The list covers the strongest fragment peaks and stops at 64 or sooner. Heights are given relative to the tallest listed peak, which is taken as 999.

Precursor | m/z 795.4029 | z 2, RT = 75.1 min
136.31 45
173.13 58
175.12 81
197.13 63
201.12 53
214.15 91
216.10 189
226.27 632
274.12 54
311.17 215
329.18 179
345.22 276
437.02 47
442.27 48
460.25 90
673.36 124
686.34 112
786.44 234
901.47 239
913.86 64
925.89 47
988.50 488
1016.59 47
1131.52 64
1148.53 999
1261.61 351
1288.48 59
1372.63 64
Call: ISQIC(+57.02)SDLNVDGIR (prob. 0.99)
Molecular formula: C65H112N20O24S
Intensity explained: 77%
Cleavages seen: 10 of 13
Measured neutral mass: 1588.791 Da
Residues the ladder does not order: I1-S2, N9-V10, G12-I13
Fragment annotation: 173.13 (a2+) | 175.12 (y1+) | 201.12 (b2+) | 216.10 (int. SQ) | 274.12 (int. IC(+57.02)) | 311.17 (b3-H2O+) | 329.18 (b3+) | 345.22 (y3+) | 442.27 (b4+) | 460.25 (y4+) | 673.36 (y6+) | 686.34 (y12-H2O++) | 786.44 (y7+) | 901.47 (y8+) | 988.50 (y9+) | 1131.52 (y10-NH3+) | 1148.53 (y10+) | 1261.61 (y11+)

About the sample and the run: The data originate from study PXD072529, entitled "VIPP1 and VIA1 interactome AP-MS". Species listed for the study: Synechocystis sp. PCC 6803 and Chlamydomonas reinhardtii. Digitonin lysis, anti-VIPP1 (Protein A Dynabeads) or anti-FLAG M2 immunoprecipitation, SDS-PAGE, in-gel reduction, alkylation and trypsin digestion; nano-LC C18 with Orbitrap Exploris 480 FAIMS DDA or Orbitrap Astral DIA. Experimental condition: extract: co-immunoprecipitation eluate, in-gel trypsin digest. The sample was digested using trypsin. Frag. method: HCD.